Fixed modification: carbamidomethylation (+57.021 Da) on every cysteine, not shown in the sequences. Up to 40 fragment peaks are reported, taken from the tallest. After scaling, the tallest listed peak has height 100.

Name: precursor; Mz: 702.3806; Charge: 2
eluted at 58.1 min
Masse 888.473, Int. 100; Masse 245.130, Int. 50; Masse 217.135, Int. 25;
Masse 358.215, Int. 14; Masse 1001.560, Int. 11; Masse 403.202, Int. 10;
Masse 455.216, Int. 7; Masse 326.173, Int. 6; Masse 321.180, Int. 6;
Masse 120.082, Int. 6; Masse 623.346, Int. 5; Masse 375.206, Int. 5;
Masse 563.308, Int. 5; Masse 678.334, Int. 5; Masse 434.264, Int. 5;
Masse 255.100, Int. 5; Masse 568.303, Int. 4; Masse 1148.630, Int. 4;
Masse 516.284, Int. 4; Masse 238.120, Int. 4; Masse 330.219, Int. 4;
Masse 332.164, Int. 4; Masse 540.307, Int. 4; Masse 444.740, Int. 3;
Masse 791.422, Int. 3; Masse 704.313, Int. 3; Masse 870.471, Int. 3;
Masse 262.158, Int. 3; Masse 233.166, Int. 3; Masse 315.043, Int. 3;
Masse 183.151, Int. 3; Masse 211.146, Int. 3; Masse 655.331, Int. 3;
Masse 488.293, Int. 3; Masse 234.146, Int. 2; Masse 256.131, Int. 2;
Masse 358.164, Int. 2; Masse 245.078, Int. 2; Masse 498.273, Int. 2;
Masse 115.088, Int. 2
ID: ASPFIPLDELSSK (prob. 0.99)
Formula: C64H102N14O21
Share of listed intensity explained: 92%
Bonds covered: 10 of 12
Protein match: PPP2R1A-PPP2R2A-interacting phosphatase regulator 1 (PABIR1, Q96E09)
Residues: 275-287
Organism: Homo sapiens
Explained peaks: imm(F) 120.08, IP-CO internal 183.15, IP internal 211.15, PF-CO internal 217.14, y2 234.15, b3-H2O 238.12, DE internal 245.08, PF internal 245.13, b3 256.13, y3 321.18, PLD internal 326.17, SPF internal 332.16, LDE internal 358.16, PFI internal 358.22, a4 375.21, b4 403.20, y4 434.26, y8²⁺ 444.74, PLDE internal 455.22, a5 488.29, b5-H2O 498.27, b5 516.28, y5 563.31, PLDEL internal 568.30, y11²⁺ 623.35, PLDELS internal 655.33, y6 678.33, y7 791.42, y8-H2O 870.47, y8 888.47, y9 1001.56, y10 1148.63

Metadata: Sample origin: Homo sapiens. These are HCD spectra.